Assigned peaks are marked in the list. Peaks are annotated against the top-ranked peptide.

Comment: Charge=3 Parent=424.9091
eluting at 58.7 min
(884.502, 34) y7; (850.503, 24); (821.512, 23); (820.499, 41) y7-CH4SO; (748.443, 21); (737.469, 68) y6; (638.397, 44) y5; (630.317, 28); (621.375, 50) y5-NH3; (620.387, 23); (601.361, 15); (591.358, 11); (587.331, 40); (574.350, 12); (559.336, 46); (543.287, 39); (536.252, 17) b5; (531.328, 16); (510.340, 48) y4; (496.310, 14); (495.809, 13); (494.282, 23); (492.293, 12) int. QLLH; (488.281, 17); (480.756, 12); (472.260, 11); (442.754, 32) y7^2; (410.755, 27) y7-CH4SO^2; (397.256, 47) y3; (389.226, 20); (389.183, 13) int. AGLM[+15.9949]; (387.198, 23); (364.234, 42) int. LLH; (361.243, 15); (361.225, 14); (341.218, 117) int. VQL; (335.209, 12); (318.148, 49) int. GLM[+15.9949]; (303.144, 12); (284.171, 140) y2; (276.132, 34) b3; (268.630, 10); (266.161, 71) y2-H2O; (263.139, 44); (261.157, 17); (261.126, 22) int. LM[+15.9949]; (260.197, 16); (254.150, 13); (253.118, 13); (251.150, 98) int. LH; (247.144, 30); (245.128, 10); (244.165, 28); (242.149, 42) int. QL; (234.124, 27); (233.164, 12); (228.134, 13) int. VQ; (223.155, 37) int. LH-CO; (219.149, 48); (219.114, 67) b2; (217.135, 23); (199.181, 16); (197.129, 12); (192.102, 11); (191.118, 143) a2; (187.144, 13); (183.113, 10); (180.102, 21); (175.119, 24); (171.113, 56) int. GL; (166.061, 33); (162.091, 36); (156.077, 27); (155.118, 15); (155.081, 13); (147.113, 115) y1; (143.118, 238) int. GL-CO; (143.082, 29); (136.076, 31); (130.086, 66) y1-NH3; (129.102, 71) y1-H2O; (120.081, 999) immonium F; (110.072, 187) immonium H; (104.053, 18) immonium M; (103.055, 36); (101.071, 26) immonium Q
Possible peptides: {"FAGLM[+15.9949]VQLLHK": "confident"}
Modifications: oxidation on M5
Elemental formula: C59H97N15O14S
Monoisotopic mass: 1271.7060 Da
Bonds covered: 9 of 10
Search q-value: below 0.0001
Observed mass: 1271.705 Da
Residues whose order the peaks leave open: F1-A2

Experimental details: organism=Drosophila melanogaster. Enzymatic digestion was performed using trypsin. The mass spectrometer used was Q Exactive, with HCD as the fragmentation method.